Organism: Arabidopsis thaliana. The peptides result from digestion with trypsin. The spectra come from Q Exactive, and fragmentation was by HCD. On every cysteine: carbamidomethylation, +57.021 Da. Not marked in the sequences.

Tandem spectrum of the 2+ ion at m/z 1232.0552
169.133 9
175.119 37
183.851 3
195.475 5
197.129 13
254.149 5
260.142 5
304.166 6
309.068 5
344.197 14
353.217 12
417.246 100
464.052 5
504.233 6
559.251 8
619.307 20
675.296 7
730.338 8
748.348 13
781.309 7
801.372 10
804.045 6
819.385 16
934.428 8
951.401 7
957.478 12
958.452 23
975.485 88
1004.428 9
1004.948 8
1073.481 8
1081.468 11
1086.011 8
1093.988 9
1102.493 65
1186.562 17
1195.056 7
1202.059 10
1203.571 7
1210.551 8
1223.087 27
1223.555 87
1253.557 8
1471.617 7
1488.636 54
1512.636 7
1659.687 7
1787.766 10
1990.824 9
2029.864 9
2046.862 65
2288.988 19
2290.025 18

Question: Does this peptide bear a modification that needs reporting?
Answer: No.

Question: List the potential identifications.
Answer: MKPVFCGNFEYDARESDLER
Match confidence: almost certain, 99%

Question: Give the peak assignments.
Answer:
mz,ion
417.246,y3+
975.485,y8+
1223.555,p-NH3++
1102.493,y18++
2046.862,b17+
1488.636,b12+
175.119,y1+
958.452,y8-NH3+
619.307,y5+
2288.988,b19+
344.197,int. PVF
748.348,y6+
197.129,int. PV
957.478,y8-H2O+
1093.988,y18-NH3++
169.133,int. PV-CO
1004.428,y16++
1990.824,y16-NH3+
2029.864,b17-NH3+
730.338,y6-H2O+
934.428,b8+
1073.481,y9-NH3+
1210.551,b10+
1253.557,y10+
1512.636,y12-NH3+
1471.617,b12-NH3+
675.296,int. PVFCGN
304.166,y2+
260.142,b2+

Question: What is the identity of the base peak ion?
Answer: The ion observed at m/z 417.246 is y3+. It represents the last 3 residues (LER), charge 1+.

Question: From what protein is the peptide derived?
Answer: Serine/arginine-rich splicing factor RS41 (RS41, P92966), residues 1 to 20 (shared; other genes: 2).